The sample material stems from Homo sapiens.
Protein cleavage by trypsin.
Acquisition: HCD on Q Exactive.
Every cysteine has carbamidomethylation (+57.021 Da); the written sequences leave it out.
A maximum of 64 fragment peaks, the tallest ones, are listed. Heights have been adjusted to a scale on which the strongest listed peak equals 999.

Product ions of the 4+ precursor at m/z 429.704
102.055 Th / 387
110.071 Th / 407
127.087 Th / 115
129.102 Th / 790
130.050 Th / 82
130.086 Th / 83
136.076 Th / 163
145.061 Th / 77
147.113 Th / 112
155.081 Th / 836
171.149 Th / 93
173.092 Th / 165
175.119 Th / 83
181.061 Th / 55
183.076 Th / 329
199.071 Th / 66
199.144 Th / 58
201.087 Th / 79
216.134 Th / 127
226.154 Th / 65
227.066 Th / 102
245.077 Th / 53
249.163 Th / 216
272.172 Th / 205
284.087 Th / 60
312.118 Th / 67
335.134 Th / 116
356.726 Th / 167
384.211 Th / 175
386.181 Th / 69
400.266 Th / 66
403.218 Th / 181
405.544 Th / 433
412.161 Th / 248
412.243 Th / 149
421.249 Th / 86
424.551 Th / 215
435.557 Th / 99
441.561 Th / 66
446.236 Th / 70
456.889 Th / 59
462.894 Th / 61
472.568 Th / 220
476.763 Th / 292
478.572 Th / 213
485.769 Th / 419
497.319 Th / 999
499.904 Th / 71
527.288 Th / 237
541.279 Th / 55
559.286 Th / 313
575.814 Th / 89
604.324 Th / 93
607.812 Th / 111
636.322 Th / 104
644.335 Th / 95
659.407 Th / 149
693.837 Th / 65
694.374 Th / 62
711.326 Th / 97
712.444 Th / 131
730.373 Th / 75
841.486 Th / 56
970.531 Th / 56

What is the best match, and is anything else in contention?
EAEDGPM(+15.99)EESKPKPR
Confidence: secure

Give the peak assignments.
a1 at 102.055, int. GP-CO at 127.087, int. GP at 155.081, a2 at 173.092, y1 at 175.119, b2-H2O at 183.076, b2 at 201.087, int. SK at 216.134, int. KP at 226.154, int. ED-H2O at 227.066, int. ED at 245.077, y4 2+ at 249.163, y2 at 272.172, b3-H2O at 312.118, y6 2+ at 356.726, y3 at 400.266, y10 3+ at 405.544, y7-H2O 2+ at 412.243, y7 2+ at 421.249, y11 3+ at 424.551, y12 3+ at 462.894, y8-H2O 2+ at 476.763, y8 2+ at 485.769, y4 at 497.319, y9-CH4SO 2+ at 527.288, y9 2+ at 559.286, y10-CH4SO 2+ at 575.814, y11-CH4SO 2+ at 604.324, y10 2+ at 607.812, y11 2+ at 636.322, y12 2+ at 693.837, y6 at 712.444, y7 at 841.486, y8 at 970.531

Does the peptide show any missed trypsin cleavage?
Zero.

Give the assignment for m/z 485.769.
m/z 485.769 is identified as y8 2+, representing the last 8 residues (EESKPKPR), charge 2+.

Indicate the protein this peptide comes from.
Troponin T, cardiac muscle (TNNT2, P45379), residues 64 to 78.